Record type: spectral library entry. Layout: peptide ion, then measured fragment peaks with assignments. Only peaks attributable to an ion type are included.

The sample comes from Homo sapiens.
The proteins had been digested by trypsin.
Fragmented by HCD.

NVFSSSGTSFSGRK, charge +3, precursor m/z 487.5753
pic 120.081 / 68 "immonium F"
pic 129.102 / 3 "y1-H2O"
pic 130.086 / 2 "y1-NH3"
pic 147.076 / 6 "int. SS-CO"
pic 147.113 / 2 "y1"
pic 157.061 / 3 "int. SS-H2O"
pic 175.071 / 6 "int. SS"
pic 186.123 / 100 "a2"
pic 207.112 / 18 "int. FS-CO"
pic 214.118 / 16 "b2"
pic 217.097 / 11 "int. FS-H2O"
pic 228.097 / 2 "int. SGT-H2O"
pic 235.107 / 12 "int. FS"
pic 246.108 / 2 "int. SGT"
pic 297.670 / 2 "y5²⁺"
pic 341.186 / 3 "y6²⁺"
pic 360.235 / 6 "y3"
pic 361.186 / 4 "b3"
pic 382.705 / 2 "y7-H2O²⁺"
pic 391.711 / 2 "y7²⁺"
pic 411.217 / 3 "y8-H2O²⁺"
pic 420.221 / 7 "y8²⁺"
pic 430.240 / 2 "y4-NH3"
pic 447.266 / 19 "y4"
pic 454.731 / 6 "y9-H2O²⁺"
pic 463.737 / 12 "y9²⁺"
pic 498.249 / 7 "y10-H2O²⁺"
pic 507.253 / 13 "y10²⁺"
pic 541.763 / 6 "y11-H2O²⁺"
pic 550.769 / 20 "y11²⁺"
pic 594.335 / 21 "y5"
pic 615.299 / 3 "y12-H2O²⁺"
pic 624.303 / 10 "y12²⁺"
pic 663.358 / 2 "y6-H2O"
pic 664.342 / 2 "y6-NH3"
pic 681.366 / 32 "y6"
pic 764.405 / 2 "y7-H2O"
pic 782.414 / 14 "y7"
pic 821.424 / 3 "y8-H2O"
pic 822.414 / 2 "y8-NH3"
pic 839.435 / 27 "y8"
pic 908.457 / 4 "y9-H2O"
pic 909.446 / 3 "y9-NH3"
pic 926.467 / 26 "y9"
pic 995.489 / 4 "y10-H2O"
pic 996.479 / 2 "y10-NH3"
pic 1013.499 / 25 "y10"
pic 1082.517 / 3 "y11-H2O"
pic 1100.530 / 14 "y11"
P(correct): 99%

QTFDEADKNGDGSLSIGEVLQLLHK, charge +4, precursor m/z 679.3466
pic 101.071 / 17 "a1"
pic 102.055 / 16 "immonium E"
pic 110.072 / 15 "immonium H"
pic 120.081 / 100 "immonium F"
pic 129.103 / 23 "y1-H2O"
pic 130.087 / 10 "y1-NH3"
pic 147.113 / 20 "y1"
pic 159.077 / 4 "int. AD-CO"
pic 171.113 / 5 "int. IG"
pic 173.129 / 29 "int. SL-CO"
pic 183.113 / 6 "int. SL-H2O"
pic 185.165 / 7 "int. VL-CO"
pic 187.072 / 17 "int. AD"
pic 201.124 / 19 "int. SL"
pic 202.119 / 13 "a2"
pic 212.103 / 12 "b2-H2O"
pic 213.087 / 9 "b2-NH3"
pic 213.160 / 5 "int. VL"
pic 217.082 / 4 "int. DE-CO"
pic 230.114 / 16 "b2"
pic 235.108 / 6 "int. FD-CO"
pic 240.134 / 5 "int. GSL-H2O"
pic 242.150 / 9 "int. LQ"
pic 245.077 / 19 "int. DE"
pic 251.151 / 8 "int. LH"
pic 258.145 / 8 "int. GSL"
pic 263.103 / 19 "int. FD"
pic 266.161 / 17 "y2-H2O"
pic 284.172 / 47 "y2"
pic 286.140 / 10 "int. GEV"
pic 300.156 / 7 "int. IGE"
pic 316.114 / 5 "int. DEA"
pic 355.234 / 6 "int. LQL"
pic 359.174 / 14 "b3-H2O"
pic 360.156 / 5 "b3-NH3"
pic 364.235 / 4 "int. LLH"
pic 376.245 / 11 "y6²⁺"
pic 387.188 / 4 "int. SIGE"
pic 392.145 / 7 "int. FDE"
pic 397.256 / 22 "y3"
pic 399.224 / 5 "int. IGEV"
pic 425.780 / 11 "y7²⁺"
pic 474.199 / 10 "b4-H2O"
pic 475.182 / 17 "b4-NH3"
pic 510.341 / 24 "y4"
pic 518.812 / 21 "y9²⁺"
pic 575.354 / 10 "y10²⁺"
pic 602.251 / 5 "b11-H2O²⁺"
pic 603.242 / 9 "b5-H2O"
pic 604.226 / 7 "b5-NH3"
pic 618.870 / 13 "y11²⁺"
pic 621.373 / 13 "y5-NH3"
pic 638.400 / 34 "y5"
pic 674.278 / 19 "b6-H2O"
pic 674.846 / 5 "precursor-H2O⁴⁺"
pic 675.095 / 7 "precursor-NH3⁴⁺"
pic 675.349 / 6 "precursor-NH3⁴⁺ isotope"
pic 730.820 / 5 "b14-H2O²⁺"
pic 747.440 / 4 "y14²⁺"
pic 751.484 / 59 "y6"
pic 774.335 / 11 "b15-H2O²⁺"
pic 789.306 / 10 "b7-H2O"
pic 850.553 / 28 "y7"
pic 923.910 / 8 "b18-H2O²⁺"
pic 979.596 / 14 "y8"
pic 1018.608 / 6 "y9-H2O"
pic 1036.617 / 70 "y9"
pic 1149.702 / 11 "y10"
pic 1236.734 / 11 "y11"
P(correct): 99%

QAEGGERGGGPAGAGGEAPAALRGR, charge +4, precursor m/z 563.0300
pic 101.071 / 8 "a1"
pic 102.055 / 11 "immonium E"
pic 112.087 / 3 "immonium R-NH3"
pic 115.050 / 3 "int. GG"
pic 129.066 / 4 "int. AG"
pic 141.102 / 5 "int. PA-CO"
pic 155.081 / 16 "int. GP"
pic 169.097 / 4 "int. PA"
pic 172.108 / 14 "a2"
pic 175.119 / 9 "y1"
pic 182.092 / 14 "b2-H2O"
pic 183.076 / 9 "b2-NH3"
pic 186.087 / 3 "int. GAG"
pic 187.071 / 7 "int. EG"
pic 200.103 / 6 "b2"
pic 226.118 / 3 "int. GPA"
pic 232.139 / 3 "y2"
pic 244.092 / 7 "int. EGG"
pic 311.135 / 5 "b3-H2O"
pic 312.118 / 4 "b3-NH3"
pic 362.217 / 7 "y7-NH3²⁺"
pic 370.729 / 21 "y7²⁺"
pic 397.734 / 3 "y8-NH3²⁺"
pic 406.248 / 41 "y8²⁺"
pic 441.688 / 4 "b10-NH3²⁺"
pic 450.914 / 6 "y15³⁺"
pic 470.769 / 5 "y9²⁺"
pic 499.280 / 15 "y10²⁺"
pic 525.241 / 3 "b12-H2O²⁺"
pic 527.791 / 58 "y11²⁺"
pic 553.751 / 6 "b13-H2O²⁺"
pic 555.337 / 4 "y5-NH3"
pic 558.531 / 100 "precursor-H2O⁴⁺"
pic 558.781 / 98 "precursor-NH3⁴⁺"
pic 559.967 / 6 "y19³⁺"
pic 589.269 / 3 "b14-H2O²⁺"
pic 591.820 / 64 "y13²⁺"
pic 621.989 / 8 "y21³⁺"
pic 626.372 / 5 "y6-NH3"
pic 627.338 / 28 "y14²⁺"
pic 640.996 / 48 "y22³⁺"
pic 646.292 / 6 "b16-H2O²⁺"
pic 675.863 / 5 "y15²⁺"
pic 684.010 / 60 "y23³⁺"
pic 707.688 / 22 "y24³⁺"
pic 710.812 / 12 "b17-H2O²⁺"
pic 723.426 / 19 "y7-NH3"
pic 732.887 / 3 "y17²⁺"
pic 740.452 / 12 "y7"
pic 746.330 / 4 "b18-H2O²⁺"
pic 761.398 / 7 "y18²⁺"
pic 794.462 / 4 "y8-NH3"
pic 882.368 / 55 "b10-NH3"
pic 1050.453 / 4 "b12-NH3"
pic 1107.478 / 7 "b13-NH3"
P(correct): 90%

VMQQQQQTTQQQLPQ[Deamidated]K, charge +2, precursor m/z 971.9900
pic 101.071 / 19 "immonium Q"
pic 104.053 / 2 "immonium M"
pic 129.102 / 6 "y1-H2O"
pic 130.086 / 6 "y1-NH3"
pic 147.113 / 14 "y1"
pic 199.107 / 6 "int. PQ[Deamidated]-CO"
pic 203.121 / 15 "a2"
pic 227.102 / 15 "int. PQ[Deamidated]"
pic 231.116 / 10 "b2"
pic 257.124 / 27 "int. QQ"
pic 258.144 / 5 "y2-H2O"
pic 260.106 / 7 "int. MQ"
pic 276.155 / 6 "y2"
pic 355.197 / 5 "y3-H2O"
pic 358.170 / 2 "int. QQT"
pic 359.174 / 11 "b3"
pic 370.208 / 3 "int. QQL"
pic 373.207 / 100 "y3"
pic 385.181 / 13 "int. QQQ"
pic 388.164 / 7 "int. MQQ"
pic 486.291 / 25 "y4"
pic 487.233 / 11 "b4"
pic 513.240 / 3 "int. QQQQ"
pic 516.223 / 3 "int. MQQQ"
pic 598.263 / 3 "b5-NH3"
pic 614.352 / 10 "y5"
pic 615.290 / 11 "b5"
pic 725.386 / 3 "y6-NH3"
pic 742.406 / 11 "y6"
pic 743.343 / 9 "b6"
pic 783.895 / 2 "y13-H2O²⁺"
pic 847.920 / 2 "y14-H2O²⁺"
pic 848.425 / 6 "y14-NH3²⁺"
pic 853.444 / 3 "y7-NH3"
pic 854.381 / 3 "b7-NH3"
pic 870.462 / 9 "y7"
pic 954.442 / 2 "b8-H2O"
pic 1072.560 / 23 "y9"
pic 1183.590 / 8 "y10-NH3"
pic 1200.621 / 16 "y10"
pic 1311.651 / 11 "y11-NH3"
pic 1328.671 / 15 "y11"
pic 1439.704 / 6 "y12-NH3"
pic 1456.731 / 6 "y12"
P(correct): 99%